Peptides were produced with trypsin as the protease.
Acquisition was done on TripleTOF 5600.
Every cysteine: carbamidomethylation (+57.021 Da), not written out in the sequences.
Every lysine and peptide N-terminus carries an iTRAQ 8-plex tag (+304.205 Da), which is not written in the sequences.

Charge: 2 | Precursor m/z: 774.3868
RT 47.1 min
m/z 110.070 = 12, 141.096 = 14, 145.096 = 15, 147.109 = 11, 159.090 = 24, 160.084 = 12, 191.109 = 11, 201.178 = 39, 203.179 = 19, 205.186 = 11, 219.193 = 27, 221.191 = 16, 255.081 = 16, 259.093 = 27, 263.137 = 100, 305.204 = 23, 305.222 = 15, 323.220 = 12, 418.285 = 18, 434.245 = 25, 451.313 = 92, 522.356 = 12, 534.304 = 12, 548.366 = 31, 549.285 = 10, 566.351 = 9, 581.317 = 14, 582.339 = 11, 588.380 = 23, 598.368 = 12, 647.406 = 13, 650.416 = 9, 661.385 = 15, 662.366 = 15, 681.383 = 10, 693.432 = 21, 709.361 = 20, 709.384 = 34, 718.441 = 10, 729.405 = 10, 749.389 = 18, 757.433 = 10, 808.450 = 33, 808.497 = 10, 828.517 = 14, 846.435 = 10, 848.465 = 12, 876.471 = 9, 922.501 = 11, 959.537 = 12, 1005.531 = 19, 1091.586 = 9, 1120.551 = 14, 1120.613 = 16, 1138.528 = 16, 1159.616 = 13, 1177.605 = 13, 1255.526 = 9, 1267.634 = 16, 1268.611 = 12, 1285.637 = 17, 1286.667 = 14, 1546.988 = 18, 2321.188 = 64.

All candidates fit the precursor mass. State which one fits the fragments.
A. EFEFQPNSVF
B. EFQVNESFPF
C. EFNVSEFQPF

EFQVNESFPF, candidate B. Count the b and y ions that match: 1 for A, 6 for B and 3 for C.

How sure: very strong
Ions assigned: [(263.137, "y2"), (709.384, "b3"), (808.450, "b4"), (1285.637, "b8"), (1267.634, "b8-H2O"), (581.317, "b2"), (1120.551, "b7-H2O"), (1268.611, "b8-NH3"), (922.501, "b5"), (681.383, "a3")]